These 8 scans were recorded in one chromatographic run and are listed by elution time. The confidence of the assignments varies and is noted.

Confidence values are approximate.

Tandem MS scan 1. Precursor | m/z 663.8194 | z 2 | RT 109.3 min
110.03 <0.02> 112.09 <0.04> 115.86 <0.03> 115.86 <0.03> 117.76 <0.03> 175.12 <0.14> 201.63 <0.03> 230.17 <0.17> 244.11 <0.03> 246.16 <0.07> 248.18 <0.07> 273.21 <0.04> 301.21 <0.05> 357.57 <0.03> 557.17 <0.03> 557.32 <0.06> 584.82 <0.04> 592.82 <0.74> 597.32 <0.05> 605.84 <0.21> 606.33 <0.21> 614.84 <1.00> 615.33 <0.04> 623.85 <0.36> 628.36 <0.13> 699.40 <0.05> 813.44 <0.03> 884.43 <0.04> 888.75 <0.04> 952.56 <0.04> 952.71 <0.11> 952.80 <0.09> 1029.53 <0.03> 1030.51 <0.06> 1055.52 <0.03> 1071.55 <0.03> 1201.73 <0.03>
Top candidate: [+229.1629]-ANAAAAGGTS[+79.9663]AR, 65%; [+229.1629]-ANAAAAGGT[+79.9663]SAR, 30%
The fragments leave the site open.
Ions assigned for the leading candidate: immonium R-NH3 at 112.09, y1 at 175.12, cleaved tag at 230.17, y2 at 246.16, a1 at 273.21, b1 at 301.21, b4 at 557.32, b5 at 628.36, b6 at 699.40, b8 at 813.44

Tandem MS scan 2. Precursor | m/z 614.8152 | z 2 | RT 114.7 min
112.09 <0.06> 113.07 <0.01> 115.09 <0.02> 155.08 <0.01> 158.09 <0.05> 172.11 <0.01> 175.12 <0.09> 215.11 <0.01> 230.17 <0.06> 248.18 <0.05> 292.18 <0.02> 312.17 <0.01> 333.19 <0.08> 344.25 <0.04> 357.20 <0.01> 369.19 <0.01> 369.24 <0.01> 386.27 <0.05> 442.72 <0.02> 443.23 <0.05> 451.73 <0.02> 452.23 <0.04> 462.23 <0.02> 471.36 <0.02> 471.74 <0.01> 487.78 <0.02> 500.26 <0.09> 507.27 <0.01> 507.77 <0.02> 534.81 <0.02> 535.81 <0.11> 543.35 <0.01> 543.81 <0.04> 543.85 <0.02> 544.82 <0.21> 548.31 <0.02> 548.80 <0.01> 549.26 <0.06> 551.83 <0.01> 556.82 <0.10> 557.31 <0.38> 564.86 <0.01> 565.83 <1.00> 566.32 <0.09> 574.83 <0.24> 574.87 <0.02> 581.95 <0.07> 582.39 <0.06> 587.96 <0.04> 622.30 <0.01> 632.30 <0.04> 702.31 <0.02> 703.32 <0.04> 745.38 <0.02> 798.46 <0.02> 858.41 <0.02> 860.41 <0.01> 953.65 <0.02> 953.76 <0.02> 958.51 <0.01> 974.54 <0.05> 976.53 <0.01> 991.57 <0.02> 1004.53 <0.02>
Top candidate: [+229.1629]-RLT[+79.9663]SETGR, 95%
Modifications: a TMT 6/10/11-plex tag on the N-terminus and phosphorylation on T3; Share of listed intensity explained: 43%; Order not shown by the fragments: L2-T3, T6-G7
Ions assigned: immonium R-NH3 at 112.09, y1-NH3 at 158.09, y1 at 175.12, y2-NH3 at 215.11, cleaved tag at 230.17, y3 at 333.19, b1 at 386.27, y4 at 462.23, a2 at 471.36, y5 at 549.26, precursor-H3PO4++ at 565.83, b3-H3PO4 at 582.39, y6-H3PO4 at 632.30, y7-H3PO4 at 745.38, b5-H3PO4 at 798.46

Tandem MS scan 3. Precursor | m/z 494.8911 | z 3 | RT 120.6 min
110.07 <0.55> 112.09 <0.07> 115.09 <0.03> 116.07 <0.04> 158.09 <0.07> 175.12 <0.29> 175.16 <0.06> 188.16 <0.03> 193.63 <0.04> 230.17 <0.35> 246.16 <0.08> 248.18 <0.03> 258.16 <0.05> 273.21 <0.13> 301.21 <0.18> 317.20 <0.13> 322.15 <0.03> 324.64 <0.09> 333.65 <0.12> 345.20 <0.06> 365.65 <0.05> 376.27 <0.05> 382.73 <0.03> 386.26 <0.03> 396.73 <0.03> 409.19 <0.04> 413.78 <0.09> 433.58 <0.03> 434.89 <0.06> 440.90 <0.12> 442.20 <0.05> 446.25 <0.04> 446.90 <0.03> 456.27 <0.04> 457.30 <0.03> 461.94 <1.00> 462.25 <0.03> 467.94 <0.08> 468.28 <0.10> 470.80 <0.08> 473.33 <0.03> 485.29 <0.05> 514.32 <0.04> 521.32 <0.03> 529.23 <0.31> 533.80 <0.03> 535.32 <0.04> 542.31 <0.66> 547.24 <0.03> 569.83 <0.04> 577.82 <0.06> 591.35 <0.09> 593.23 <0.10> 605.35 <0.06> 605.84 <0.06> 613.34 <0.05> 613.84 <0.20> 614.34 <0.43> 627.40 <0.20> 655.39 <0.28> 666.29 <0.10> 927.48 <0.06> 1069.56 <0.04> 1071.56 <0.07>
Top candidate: [+229.1629]-SPAGLHS[+79.9663]DSM[+15.9949]R, 70%; [+229.1629]-SPAGLHSDS[+79.9663]M[+15.9949]R, 25%
The fragments leave the site open.
Ions assigned for the leading candidate: immonium H at 110.07, immonium R-NH3 at 112.09, y1-NH3 at 158.09, y1 at 175.12, cleaved tag at 230.17, y2-CH4SO at 258.16, b1 at 317.20, y2 at 322.15, y6-H3PO4++ at 365.65, a2 at 386.26, b6++ at 396.73, a3 at 457.30, b3 at 485.29, a4 at 514.32, b4 at 542.31, y5-H3PO4 at 593.23, a5 at 627.40, b5 at 655.39

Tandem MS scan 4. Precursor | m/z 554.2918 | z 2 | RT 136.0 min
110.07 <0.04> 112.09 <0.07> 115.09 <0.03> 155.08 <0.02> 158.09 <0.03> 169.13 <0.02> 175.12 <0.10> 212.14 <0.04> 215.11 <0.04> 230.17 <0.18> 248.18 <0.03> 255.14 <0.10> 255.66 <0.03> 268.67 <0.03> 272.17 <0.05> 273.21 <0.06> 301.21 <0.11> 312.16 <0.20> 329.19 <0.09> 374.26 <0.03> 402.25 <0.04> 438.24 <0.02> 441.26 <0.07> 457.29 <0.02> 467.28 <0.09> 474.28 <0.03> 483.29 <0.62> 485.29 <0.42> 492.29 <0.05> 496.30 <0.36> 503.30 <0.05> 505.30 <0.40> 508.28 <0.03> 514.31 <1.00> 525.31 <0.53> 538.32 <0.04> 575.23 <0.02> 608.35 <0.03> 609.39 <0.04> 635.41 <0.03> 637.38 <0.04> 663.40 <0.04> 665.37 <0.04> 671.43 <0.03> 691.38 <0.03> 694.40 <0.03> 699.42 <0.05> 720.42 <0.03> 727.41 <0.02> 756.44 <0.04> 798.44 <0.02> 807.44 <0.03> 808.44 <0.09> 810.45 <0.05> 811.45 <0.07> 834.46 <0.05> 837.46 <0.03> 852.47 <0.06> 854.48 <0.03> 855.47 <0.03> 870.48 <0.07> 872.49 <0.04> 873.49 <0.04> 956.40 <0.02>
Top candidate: [+229.1629]-ATT[+79.9663]PVGPR, 99%
Modifications: a TMT 6/10/11-plex tag on the N-terminus and phosphorylation on T3; Share of listed intensity explained: 40%; Order not shown by the fragments: P4-V5
Ions assigned: immonium R-NH3 at 112.09, y1-NH3 at 158.09, y1 at 175.12, cleaved tag at 230.17, y2-NH3 at 255.14, y2 at 272.17, a1 at 273.21, b1 at 301.21, y3-NH3 at 312.16, y3 at 329.19, a2 at 374.26, b2 at 402.25, b3-H3PO4 at 485.29, precursor-H3PO4++ at 505.30, y5-NH3 at 508.28, y5 at 525.31, y6-H3PO4 at 608.35

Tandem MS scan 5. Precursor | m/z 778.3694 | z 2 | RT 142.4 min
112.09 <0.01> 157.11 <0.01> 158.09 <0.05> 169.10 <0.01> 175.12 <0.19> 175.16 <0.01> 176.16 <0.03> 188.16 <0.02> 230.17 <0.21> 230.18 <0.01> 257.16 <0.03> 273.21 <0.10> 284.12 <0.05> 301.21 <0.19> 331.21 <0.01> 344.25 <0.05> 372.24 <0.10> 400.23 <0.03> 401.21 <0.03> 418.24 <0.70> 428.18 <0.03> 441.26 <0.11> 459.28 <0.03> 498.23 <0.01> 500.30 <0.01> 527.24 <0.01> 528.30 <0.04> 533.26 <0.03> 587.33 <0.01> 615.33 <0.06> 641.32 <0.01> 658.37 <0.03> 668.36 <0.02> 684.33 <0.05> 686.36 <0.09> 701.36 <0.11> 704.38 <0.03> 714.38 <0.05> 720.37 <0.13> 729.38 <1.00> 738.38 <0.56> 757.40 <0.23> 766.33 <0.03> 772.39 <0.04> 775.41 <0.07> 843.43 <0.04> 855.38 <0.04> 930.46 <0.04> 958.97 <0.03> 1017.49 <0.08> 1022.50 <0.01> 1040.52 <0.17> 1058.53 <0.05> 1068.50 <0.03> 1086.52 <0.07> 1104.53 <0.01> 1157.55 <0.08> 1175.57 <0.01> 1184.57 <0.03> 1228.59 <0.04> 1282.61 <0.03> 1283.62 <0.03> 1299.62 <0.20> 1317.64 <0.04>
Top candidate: [+229.1629]-AAS[+79.9663]SSAAPADSGVR, 80%; [+229.1629]-AASS[+79.9663]SAAPADSGVR, 20%
The fragments leave the site open.
Ions assigned for the leading candidate: immonium R-NH3 at 112.09, y1-H2O at 157.11, y1-NH3 at 158.09, internal AP at 169.10, y1 at 175.12, cleaved tag at 230.17, y2-NH3 at 257.16, a1 at 273.21, internal PAD at 284.12, b1 at 301.21, y3 at 331.21, a2 at 344.25, b2 at 372.24, y4-H2O at 400.23, y4-NH3 at 401.21, y4 at 418.24, internal PADSG at 428.18, b3-H3PO4 at 441.26, internal PADSGV at 527.24, b4-H3PO4 at 528.30, y5 at 533.26, b5-H3PO4 at 615.33, y7-NH3 at 684.33, b6-H3PO4 at 686.36, y7 at 701.36, precursor-H3PO4++ at 729.38, b7-H3PO4 at 757.40, b6-H2O at 766.33, y8 at 772.39, y9 at 843.43, b7 at 855.38, y10 at 930.46, y11 at 1017.49, b10-H3PO4 at 1040.52, y12-H3PO4 at 1086.52, y13-H3PO4 at 1157.55, b12-H3PO4 at 1184.57

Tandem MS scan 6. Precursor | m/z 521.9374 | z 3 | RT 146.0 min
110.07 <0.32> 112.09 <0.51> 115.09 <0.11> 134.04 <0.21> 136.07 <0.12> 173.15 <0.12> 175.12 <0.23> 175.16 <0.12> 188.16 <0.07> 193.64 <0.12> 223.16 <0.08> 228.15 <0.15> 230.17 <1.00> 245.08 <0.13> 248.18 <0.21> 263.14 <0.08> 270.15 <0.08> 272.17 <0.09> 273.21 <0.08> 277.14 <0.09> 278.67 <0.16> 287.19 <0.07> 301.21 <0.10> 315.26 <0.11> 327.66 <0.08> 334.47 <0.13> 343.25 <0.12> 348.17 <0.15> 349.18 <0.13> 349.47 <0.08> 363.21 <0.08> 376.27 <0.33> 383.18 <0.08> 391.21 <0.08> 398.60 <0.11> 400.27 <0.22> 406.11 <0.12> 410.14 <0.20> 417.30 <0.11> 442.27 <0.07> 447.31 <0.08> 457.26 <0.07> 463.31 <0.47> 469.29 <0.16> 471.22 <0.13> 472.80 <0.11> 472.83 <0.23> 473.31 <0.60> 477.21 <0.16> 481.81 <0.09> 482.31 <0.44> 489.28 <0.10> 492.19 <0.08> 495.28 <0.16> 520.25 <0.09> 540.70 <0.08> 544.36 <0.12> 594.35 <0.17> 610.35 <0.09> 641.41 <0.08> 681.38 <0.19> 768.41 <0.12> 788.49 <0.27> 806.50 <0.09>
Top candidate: [+229.1629]-RS[+79.9663]TAASSMSK[+229.1629], 90%; [+229.1629]-RST[+79.9663]AASSMSK[+229.1629], 5%
The fragments leave the site open.
Modifications: a TMT 6/10/11-plex tag on the N-terminus, phosphorylation on S2 and a TMT 6/10/11-plex tag on K10; Share of listed intensity explained: 33%; Order not shown by the fragments: none
Ions assigned for the leading candidate: immonium R-NH3 at 112.09, b1++ at 193.64, b2-H3PO4++ at 228.15, cleaved tag at 230.17, b2++ at 277.14, b3-H3PO4++ at 278.67, b3++ at 327.66, y1 at 376.27, y2 at 463.31, precursor-H3PO4+++ at 489.28, y3 at 594.35, y4 at 681.38, y5 at 768.41

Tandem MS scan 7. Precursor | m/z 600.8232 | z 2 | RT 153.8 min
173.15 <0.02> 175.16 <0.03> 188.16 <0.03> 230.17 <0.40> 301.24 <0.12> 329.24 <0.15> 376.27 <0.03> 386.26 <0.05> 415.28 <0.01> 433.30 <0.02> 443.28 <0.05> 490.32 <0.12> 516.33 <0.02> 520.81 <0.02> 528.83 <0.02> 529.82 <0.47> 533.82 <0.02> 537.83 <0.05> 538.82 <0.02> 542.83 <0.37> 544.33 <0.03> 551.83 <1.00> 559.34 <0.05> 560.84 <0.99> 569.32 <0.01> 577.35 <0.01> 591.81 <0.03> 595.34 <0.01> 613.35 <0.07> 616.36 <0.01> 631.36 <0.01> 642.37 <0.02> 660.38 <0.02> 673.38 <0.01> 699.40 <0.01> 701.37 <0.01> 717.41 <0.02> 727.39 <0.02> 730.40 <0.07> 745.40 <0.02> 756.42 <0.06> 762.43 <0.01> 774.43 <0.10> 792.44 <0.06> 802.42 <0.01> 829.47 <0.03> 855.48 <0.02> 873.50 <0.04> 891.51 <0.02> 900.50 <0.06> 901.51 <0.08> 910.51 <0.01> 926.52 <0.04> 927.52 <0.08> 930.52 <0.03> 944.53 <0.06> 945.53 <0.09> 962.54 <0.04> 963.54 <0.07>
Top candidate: [+229.1629]-VGGTS[+79.9663]GGK[+229.1629], 85%; [+229.1629]-VGGT[+79.9663]SGGK[+229.1629], 15%
The fragments leave the site open.
Modifications: a TMT 6/10/11-plex tag on the N-terminus, phosphorylation on S5 and a TMT 6/10/11-plex tag on K8; Share of listed intensity explained: 43%; Order not shown by the fragments: none
Ions assigned for the leading candidate: cleaved tag at 230.17, a1 at 301.24, b1 at 329.24, y1 at 376.27, b2 at 386.26, a3 at 415.28, y2 at 433.30, b3 at 443.28, y3 at 490.32, a4 at 516.33, b4 at 544.33, precursor-H3PO4++ at 551.83, y4-H3PO4 at 559.34, precursor-H2O++ at 591.81, b5-H3PO4 at 613.35, y5-H3PO4 at 660.38, y6-H3PO4 at 717.41, b7-H3PO4 at 727.39, y7-H3PO4 at 774.43

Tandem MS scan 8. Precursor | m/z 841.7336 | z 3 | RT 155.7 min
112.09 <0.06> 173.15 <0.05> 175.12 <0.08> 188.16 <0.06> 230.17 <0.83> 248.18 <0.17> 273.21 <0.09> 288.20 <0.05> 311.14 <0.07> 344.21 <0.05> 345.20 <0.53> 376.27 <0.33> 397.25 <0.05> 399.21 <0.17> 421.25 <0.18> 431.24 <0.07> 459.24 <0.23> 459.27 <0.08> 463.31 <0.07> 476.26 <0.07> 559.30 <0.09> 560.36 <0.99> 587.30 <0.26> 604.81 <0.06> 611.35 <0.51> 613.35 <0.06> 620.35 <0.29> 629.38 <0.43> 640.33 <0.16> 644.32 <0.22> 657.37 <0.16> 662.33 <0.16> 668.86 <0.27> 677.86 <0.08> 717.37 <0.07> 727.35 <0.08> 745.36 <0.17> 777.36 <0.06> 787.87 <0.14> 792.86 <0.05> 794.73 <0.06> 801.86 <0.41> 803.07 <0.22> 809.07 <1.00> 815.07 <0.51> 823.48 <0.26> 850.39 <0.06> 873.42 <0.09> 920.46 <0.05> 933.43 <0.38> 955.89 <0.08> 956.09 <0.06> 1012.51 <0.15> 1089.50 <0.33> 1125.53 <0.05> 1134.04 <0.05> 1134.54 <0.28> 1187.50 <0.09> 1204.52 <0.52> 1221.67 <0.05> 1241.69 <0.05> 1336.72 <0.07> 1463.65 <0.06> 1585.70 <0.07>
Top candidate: [+229.1629]-DNQGTQTDDAGGGRPPS[+79.9663]PSK[+229.1629], 99%
Modifications: a TMT 6/10/11-plex tag on the N-terminus, phosphorylation on S17 and a TMT 6/10/11-plex tag on K20; Share of listed intensity explained: 68%; Order not shown by the fragments: T7-D8, A10-R14
Ions assigned: immonium R-NH3 at 112.09, cleaved tag at 230.17, b1 at 345.20, y1 at 376.27, a2 at 431.24, b2 at 459.24, y2 at 463.31, a3 at 559.30, y3 at 560.36, b3 at 587.30, y11-H3PO4++ at 611.35, y4-H3PO4 at 629.38, b4 at 644.32, y12-H3PO4++ at 668.86, a5 at 717.37, y4 at 727.35, b5 at 745.36, b14-H2O++ at 792.86, b14++ at 801.86, precursor-H3PO4+++ at 809.07, y6-H3PO4 at 823.48, b15++ at 850.39, b6 at 873.42, b17-H3PO4++ at 933.43, b8 at 1089.50, b9-NH3 at 1187.50, b9 at 1204.52, y12-H3PO4 at 1336.72, b14-NH3 at 1585.70

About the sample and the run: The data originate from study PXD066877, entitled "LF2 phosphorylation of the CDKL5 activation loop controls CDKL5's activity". Species: Chlamydomonas reinhardtii. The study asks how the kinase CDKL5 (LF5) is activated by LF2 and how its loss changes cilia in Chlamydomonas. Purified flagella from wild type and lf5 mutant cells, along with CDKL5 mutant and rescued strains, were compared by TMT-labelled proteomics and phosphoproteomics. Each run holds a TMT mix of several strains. Experimental condition: method: TMT 6-plex, Q Exactive Plus. The sample was digested using trypsin. Method used for fragmentation: HCD.